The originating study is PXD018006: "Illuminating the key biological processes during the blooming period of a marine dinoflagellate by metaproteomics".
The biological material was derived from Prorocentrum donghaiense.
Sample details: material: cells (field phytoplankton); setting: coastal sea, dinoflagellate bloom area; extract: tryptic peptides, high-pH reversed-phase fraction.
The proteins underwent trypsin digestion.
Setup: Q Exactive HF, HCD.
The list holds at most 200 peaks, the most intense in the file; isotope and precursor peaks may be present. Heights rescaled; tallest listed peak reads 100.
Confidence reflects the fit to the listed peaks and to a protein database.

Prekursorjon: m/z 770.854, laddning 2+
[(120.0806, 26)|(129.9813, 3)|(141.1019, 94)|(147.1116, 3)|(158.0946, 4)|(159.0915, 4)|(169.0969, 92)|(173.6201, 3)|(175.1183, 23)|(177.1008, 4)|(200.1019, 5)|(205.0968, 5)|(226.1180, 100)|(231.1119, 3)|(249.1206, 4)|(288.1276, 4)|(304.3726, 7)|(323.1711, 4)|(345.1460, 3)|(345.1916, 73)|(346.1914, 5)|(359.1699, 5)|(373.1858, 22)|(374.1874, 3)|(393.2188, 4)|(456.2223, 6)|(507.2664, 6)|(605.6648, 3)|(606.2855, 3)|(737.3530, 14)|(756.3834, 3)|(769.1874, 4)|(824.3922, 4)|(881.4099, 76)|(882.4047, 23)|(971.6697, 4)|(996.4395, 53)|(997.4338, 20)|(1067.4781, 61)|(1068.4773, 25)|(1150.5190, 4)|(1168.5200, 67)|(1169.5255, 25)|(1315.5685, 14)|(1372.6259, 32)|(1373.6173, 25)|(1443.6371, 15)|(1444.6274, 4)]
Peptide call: PAGFTADGSTENFAR (high, 99%)
Mods: none
Molecular formula: C66H97N19O24
Calculated mass: 1539.6954 Da
Explained intensity: 89%
Bond coverage: 12 of 14
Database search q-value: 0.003
Observed mass: 1539.693 Da
Explained peaks: 120.0806: F immonium | 141.1019: a2 | 158.0946: y1-NH3 | 169.0969: b2 | 175.1183: y1 | 177.1008: internal GF-CO | 205.0968: internal GF | 226.1180: b3 | 231.1119: internal FT-H2O | 249.1206: internal FT | 345.1916: a4 | 346.1914: a4 isotope | 373.1858: b4 | 374.1874: b4 isotope | 393.2188: y3 | 456.2223: b5-H2O | 507.2664: y4 | 737.3530: y6 | 824.3922: y7 | 881.4099: y8 | 996.4395: y9 | 1067.4781: y10 | 1068.4773: y10 isotope | 1150.5190: y11-H2O | 1168.5200: y11 | 1169.5255: y11 isotope | 1315.5685: y12 | 1372.6259: y13 | 1373.6173: y13 isotope | 1443.6371: y14